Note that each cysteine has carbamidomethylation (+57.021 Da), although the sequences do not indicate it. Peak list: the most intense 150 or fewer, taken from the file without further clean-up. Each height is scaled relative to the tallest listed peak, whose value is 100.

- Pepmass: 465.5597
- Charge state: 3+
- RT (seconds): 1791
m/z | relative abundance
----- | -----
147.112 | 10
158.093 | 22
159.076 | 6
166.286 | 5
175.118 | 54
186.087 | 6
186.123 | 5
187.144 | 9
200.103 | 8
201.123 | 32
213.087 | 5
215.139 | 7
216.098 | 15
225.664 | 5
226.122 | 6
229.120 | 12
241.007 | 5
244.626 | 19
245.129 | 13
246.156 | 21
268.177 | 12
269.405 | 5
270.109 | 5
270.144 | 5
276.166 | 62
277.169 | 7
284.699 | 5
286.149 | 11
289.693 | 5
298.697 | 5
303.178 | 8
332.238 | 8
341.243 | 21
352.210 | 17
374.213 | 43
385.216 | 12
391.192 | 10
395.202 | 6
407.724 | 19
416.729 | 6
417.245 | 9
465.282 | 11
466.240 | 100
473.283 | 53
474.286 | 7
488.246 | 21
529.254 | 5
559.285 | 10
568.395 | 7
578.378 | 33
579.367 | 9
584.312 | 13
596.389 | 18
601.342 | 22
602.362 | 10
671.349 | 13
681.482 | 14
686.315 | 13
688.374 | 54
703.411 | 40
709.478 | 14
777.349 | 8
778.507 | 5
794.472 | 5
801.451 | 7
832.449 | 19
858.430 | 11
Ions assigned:
m/z 175.12: y1
m/z 276.17: y2
m/z 391.19: y3
m/z 488.25: y4
m/z 244.63: y4(2+)
m/z 559.29: y5
m/z 858.43: y8
m/z 186.09: b2
m/z 158.09: a2
m/z 245.13: y4(2+)+i
m/z 277.17: y2+i
Possible peptides:
  NAVDHGIEAPDTR (very strong)
Modified residues: none; Molecular formula: C57H91N19O22; Calculated monoisotopic mass: 1393.6586 Da; Precursor error: -1.0 ppm; Cleavages seen: 7 of 12; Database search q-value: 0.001; Precursor neutral mass: 1393.657 Da
Likely also present: KRPLTISQVAQR/3 at m/z 466.28, with y2 303.18, y3 374.21, y4 473.28, b5 596.39, y5 601.34, y6 688.37, y7 801.45

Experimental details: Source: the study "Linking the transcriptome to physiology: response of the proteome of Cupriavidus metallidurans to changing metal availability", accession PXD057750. The sample originates from Cupriavidus metallidurans CH34. Recorded for this sample: medium: Tris-buffered mineral salt medium with sodium gluconate. Digest: trypsin. The instrument was Orbitrap Exploris 480, and the fragmentation method was HCD.